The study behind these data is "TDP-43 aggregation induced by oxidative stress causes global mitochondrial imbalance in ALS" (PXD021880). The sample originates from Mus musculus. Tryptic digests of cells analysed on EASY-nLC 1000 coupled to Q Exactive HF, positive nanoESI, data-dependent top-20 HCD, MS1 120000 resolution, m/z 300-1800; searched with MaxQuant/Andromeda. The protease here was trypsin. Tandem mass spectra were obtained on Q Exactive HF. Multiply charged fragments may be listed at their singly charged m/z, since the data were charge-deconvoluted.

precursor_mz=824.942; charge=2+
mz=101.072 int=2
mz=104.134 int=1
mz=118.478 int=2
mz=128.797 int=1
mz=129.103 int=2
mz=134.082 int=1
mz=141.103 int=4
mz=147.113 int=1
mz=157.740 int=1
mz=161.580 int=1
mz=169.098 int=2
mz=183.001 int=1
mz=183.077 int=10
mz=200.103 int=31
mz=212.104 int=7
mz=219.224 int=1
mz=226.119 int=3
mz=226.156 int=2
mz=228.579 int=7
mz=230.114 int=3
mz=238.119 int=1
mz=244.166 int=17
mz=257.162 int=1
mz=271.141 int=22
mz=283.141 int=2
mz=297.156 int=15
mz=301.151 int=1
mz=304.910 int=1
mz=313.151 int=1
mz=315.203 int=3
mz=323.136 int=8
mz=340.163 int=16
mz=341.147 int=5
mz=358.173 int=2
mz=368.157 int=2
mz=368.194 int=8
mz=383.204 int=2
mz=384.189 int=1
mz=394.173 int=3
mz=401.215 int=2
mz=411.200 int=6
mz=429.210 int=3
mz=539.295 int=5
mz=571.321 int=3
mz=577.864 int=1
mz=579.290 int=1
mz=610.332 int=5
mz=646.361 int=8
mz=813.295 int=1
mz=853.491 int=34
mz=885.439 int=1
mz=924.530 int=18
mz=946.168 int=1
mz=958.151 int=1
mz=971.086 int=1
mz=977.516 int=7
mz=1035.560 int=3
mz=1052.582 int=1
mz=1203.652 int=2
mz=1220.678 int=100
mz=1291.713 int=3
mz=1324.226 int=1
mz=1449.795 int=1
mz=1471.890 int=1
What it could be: {"AQASAPAQAPK[Carbamidomethyl]GAQAPK": 0.70}
Observed mass: 1647.869 Da
Interpreted peaks:
y1: 147.113
y2: 244.166
y3: 315.203
y6: 571.321
y8: 853.491
y9: 924.530
y10: 1052.582
y12: 1220.678
y13: 1291.713
y13²⁺: 646.361
y15: 1449.795
b2: 200.103
b3: 271.141
b4: 358.173
b5: 429.210
y1-H2O: 129.103
y2-H2O: 226.156
y10-NH3: 1035.560
y12-NH3: 1203.652
b2-NH3: 183.077
b4-H2O: 340.163
b4-NH3: 341.147
b5-H2O: 411.200
b7-H2O: 579.290
a5: 401.215
internal AP-CO: 141.103
internal AP: 169.098
internal ASA-H2O: 212.104
internal ASA: 230.114
internal PAQ: 297.156
internal APAQ: 368.194
internal PK[Carbamidomethyl]GAQ: 539.295
internal PK[Carbamidomethyl]GAQA: 610.332
imm Q: 101.072